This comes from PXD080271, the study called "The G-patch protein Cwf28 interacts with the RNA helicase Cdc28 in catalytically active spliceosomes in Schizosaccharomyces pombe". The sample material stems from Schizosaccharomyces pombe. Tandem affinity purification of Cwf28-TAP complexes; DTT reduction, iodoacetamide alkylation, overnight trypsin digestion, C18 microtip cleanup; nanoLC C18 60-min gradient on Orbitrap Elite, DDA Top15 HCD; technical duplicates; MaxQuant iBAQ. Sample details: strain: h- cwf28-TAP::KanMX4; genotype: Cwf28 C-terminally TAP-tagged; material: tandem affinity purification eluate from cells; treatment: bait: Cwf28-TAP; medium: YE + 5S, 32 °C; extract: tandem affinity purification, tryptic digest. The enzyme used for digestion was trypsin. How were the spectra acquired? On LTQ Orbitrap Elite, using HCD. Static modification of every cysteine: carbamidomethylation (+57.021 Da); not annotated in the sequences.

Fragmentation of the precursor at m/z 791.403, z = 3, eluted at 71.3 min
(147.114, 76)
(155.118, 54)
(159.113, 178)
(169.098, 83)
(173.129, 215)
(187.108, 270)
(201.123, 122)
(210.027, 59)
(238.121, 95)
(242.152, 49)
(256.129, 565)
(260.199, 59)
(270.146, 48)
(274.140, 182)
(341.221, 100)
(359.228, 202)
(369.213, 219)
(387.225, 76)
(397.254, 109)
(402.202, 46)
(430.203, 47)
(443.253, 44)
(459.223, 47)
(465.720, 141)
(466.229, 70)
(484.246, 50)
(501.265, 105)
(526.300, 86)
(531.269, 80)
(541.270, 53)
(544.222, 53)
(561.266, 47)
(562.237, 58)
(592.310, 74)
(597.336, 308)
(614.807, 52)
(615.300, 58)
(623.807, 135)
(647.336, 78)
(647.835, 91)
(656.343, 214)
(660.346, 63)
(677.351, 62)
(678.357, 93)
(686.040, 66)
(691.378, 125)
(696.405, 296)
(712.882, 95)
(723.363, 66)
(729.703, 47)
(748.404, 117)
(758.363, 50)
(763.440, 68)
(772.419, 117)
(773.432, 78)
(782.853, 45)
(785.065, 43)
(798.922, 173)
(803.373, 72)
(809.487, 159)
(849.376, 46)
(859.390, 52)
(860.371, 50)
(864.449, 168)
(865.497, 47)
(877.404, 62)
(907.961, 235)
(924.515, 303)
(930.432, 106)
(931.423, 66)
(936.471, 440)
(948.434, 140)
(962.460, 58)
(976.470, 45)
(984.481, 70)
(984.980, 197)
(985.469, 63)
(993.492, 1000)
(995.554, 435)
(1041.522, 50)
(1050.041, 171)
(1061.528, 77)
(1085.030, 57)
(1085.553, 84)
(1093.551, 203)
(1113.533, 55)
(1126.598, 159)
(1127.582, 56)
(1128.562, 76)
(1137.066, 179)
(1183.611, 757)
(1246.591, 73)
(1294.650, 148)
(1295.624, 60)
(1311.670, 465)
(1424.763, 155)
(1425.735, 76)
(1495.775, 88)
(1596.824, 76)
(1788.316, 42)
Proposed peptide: VSSINGSMTAIQGMADLVAEHLK
Match confidence: almost certain
Modified residues: none
Formula: C100H170N28O34S2
Protein's organism: Schizosaccharomyces pombe
Residues the ladder does not order: none
Ions assigned:
147.114: y1 +K
260.199: y2 +L
397.254: y3 +H
526.300: y4 +E
597.336: y5 +A
696.405: y6 +V
809.487: y7 +L
924.515: y8 +D
995.554: y9 +A
1126.598: y10 +M
1183.611: y11 +G
592.310: y11^2
1311.670: y12 +Q
656.343: y12^2
1424.763: y13 +I
712.882: y13^2
1495.775: y14 +A
748.404: y14^2
1596.824: y15 +T
798.922: y15^2
864.449: y16^2 +M
907.961: y17^2 +S
936.471: y18^2 +G
993.492: y19^2 +N
1050.041: y20^2 +I
1093.551: y21^2 +S
1137.066: y22^2 +S
187.108: b2 +VS
274.140: b3 +S
387.225: b4 +I
501.265: b5 +N
877.404: b9
948.434: b10 +A
1061.528: b11 +I
1246.591: b13 +QG
1113.533: b22^2
1294.650: y12-NH3
647.336: y12-H2O^2
647.835: y12-NH3^2
984.481: y19-H2O^2
984.980: y19-NH3^2
1041.522: y20-NH3^2
1085.030: y21-NH3^2
1128.562: y22-NH3^2
169.098: b2-H2O
256.129: b3-H2O
369.213: b4-H2O
484.246: b5-NH3
541.270: b6-NH3
758.363: b8-H2O
859.390: b9-H2O
860.371: b9-NH3
930.432: b10-H2O
931.423: b10-NH3
159.113: a2
359.228: a4
173.129: SI-CO internal
201.123: SI internal
242.152: IQ internal
402.202: SSIN internal